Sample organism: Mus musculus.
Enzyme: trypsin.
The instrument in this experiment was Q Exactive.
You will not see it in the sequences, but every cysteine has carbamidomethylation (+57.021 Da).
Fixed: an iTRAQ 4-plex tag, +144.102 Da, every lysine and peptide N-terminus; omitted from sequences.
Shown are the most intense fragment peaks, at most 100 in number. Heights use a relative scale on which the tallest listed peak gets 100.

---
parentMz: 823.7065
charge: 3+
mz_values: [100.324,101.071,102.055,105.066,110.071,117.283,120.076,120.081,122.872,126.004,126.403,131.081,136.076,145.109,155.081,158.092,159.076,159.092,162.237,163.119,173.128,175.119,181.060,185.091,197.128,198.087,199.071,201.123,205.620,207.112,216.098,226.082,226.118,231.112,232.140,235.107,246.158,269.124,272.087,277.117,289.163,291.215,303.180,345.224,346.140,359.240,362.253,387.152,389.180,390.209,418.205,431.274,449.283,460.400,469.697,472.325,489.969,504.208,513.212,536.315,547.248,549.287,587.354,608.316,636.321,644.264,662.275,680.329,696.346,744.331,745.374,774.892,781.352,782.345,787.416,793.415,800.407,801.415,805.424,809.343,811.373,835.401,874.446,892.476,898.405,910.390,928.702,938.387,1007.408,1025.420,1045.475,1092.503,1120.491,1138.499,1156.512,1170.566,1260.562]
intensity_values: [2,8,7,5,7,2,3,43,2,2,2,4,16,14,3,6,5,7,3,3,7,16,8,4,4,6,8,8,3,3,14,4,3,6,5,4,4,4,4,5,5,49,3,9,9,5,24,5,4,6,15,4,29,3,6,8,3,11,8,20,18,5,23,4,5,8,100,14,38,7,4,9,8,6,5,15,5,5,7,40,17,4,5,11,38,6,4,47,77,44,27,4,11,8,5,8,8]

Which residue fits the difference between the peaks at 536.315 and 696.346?
The step is 160.031; cysteine (C) with carbamidomethylation has residue mass 160.031 and matches it.

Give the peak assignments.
{"y1+": 291.215, "y2+": 362.253, "y3+": 449.283, "y4+": 536.315, "y5+": 696.346, "y6+": 811.373, "y7+": 898.405, "y8+": 1045.475, "y10+": 1260.562, "b1+": 232.140, "b2+": 289.163, "b3+": 418.205, "b4+": 547.248, "b5+": 662.275, "b6+": 809.343, "b7+": 938.387, "b8+": 1025.420, "b9+": 1138.499, "y2-NH3+": 345.224, "y3-H2O+": 431.274, "y9-NH3+": 1156.512, "b5-H2O+": 644.264, "b8-H2O+": 1007.408, "b9-H2O+": 1120.491, "a3+": 390.209, "a6+": 781.352, "a7+": 910.390, "int(AS-CO)": 131.081, "int(AS)": 159.076, "int(SL-CO)": 173.128, "int(SQ-H2O)": 198.087, "int(SL)": 201.123, "int(FS-CO)": 207.112, "int(SQ)": 216.098, "int(FS)": 235.107, "int(FE)": 277.117, "imm. Q": 101.071, "imm. E": 102.055, "imm. F": 120.081, "whole tag": 145.109}

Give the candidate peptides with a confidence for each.
SGEEDFESLASQFSDCSSAK
Confidence: very strong, 99%

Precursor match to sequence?
The theoretical m/z is 823.7037, which gives an error of +3.4 ppm.

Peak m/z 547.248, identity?
m/z 547.248 = b4+; the first 4 residues (SGEE), charge 1+.

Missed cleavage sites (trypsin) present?
None present.